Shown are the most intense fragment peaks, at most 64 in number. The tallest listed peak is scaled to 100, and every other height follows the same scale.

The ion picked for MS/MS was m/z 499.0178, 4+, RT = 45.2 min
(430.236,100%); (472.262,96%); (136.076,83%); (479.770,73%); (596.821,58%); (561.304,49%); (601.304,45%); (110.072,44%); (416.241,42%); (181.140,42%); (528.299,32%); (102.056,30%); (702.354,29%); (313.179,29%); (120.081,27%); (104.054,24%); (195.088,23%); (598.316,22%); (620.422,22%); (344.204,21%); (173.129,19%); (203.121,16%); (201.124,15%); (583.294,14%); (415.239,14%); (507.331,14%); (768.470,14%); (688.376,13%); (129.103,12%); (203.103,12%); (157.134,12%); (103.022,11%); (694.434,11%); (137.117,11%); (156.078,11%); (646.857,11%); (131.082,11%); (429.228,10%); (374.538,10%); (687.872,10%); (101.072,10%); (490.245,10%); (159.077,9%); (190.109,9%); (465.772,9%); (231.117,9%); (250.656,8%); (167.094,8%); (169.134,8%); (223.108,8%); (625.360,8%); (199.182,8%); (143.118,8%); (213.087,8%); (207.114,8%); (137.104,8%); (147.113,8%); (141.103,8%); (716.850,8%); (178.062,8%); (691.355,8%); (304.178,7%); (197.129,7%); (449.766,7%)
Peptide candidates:
#1 R(+6.02)HEVPPHVYAVTEGAYR(+6.02) 0.99
Modifications: a heavy SILAC label on R1 and a heavy SILAC label on R17
Molecular formula: C77[13C]12H133N27O25
Monoisotopic mass: 1992.0369 Da
Precursor mass error: +2.6 ppm
Intensity explained: 64%
Backbone bonds with an ion: 13 of 16
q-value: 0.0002
Protein match: Myosin-14 (MYH14, Q7Z406)
Protein's organism: Homo sapiens
Stretches of unproven order: R1-E3, P6-H7
Assigned peaks: {"y1 +R(+6.02)": 181.14, "y2 +Y": 344.20, "y3 +A": 415.24, "y4 +G": 472.26, "y5 +E": 601.30, "y6 +T": 702.35, "b3 +R(+6.02)HE": 429.23, "b4 +V": 528.30, "b5 2+ +P": 313.18, "b7 2+ +PH": 430.24, "b8 2+ +V": 479.77, "b9 2+ +Y": 561.30, "b9 3+": 374.54, "b10 2+ +A": 596.82, "y5-H2O": 583.29, "b5-H2O 2+": 304.18, "b12-H2O 2+": 687.87, "VP-CO internal": 169.13, "VT-CO internal": 173.13, "VP internal": 197.13, "VT internal": 201.12, "imm E": 102.06, "imm H": 110.07, "imm Y": 136.08, "b12-H2O 2+ isotope": 688.38}

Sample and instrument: The sample derives from Homo sapiens. Proteolysis was carried out with trypsin. Note that the data were acquired on Q Exactive with HCD fragmentation.